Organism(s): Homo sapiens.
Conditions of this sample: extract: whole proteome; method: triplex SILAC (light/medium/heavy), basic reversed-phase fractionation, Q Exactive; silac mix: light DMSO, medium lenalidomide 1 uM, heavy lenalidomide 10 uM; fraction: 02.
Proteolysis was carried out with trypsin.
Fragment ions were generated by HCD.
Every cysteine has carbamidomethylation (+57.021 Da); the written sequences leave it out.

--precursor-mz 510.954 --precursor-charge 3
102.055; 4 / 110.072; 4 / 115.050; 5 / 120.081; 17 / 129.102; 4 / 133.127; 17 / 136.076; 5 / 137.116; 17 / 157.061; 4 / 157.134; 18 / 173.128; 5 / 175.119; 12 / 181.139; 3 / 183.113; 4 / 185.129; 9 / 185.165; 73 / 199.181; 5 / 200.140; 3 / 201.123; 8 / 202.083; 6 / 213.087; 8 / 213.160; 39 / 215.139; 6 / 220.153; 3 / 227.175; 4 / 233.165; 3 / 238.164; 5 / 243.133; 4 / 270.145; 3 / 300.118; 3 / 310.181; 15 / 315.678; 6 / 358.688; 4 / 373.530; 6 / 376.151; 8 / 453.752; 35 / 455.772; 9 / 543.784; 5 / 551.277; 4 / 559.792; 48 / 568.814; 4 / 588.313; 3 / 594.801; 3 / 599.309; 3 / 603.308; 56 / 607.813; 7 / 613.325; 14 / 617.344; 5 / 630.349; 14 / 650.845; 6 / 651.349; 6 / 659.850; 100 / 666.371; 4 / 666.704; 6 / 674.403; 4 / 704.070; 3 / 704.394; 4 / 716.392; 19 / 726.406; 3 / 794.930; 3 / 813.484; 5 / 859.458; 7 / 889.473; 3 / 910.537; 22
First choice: VLLSPDYLPAMRR, probability 0.99
Calculated mass: 1529.8388 Da
Species: Homo sapiens
Residues whose order the peaks leave open: P5-D6, Y7-L8, P9-R12
Fragment ions: 659.850 is y11(2+); 185.165 is a2; 603.308 is y10(2+); 559.792 is y9(2+); 213.160 is b2; 453.752 is y7(2+); 716.392 is y12(2+); 613.325 is y5-NH3; 630.349 is y5; 175.119 is y1; 213.087 is int(PD); 376.151 is int(PDY); 201.123 is int(LS); 651.349 is y11-H2O(2+) iso1; 315.678 is y5(2+); 650.845 is y11-H2O(2+); 199.181 is int(LL-CO); 136.076 is Imm-Y; 173.128 is int(LS-CO); 551.277 is y9-NH3(2+); 227.175 is int(LL); 183.113 is int(LS-H2O); 594.801 is y10-NH3(2+); 300.118 is int(SPD); 726.406 is y6-NH3; 889.473 is y7-NH3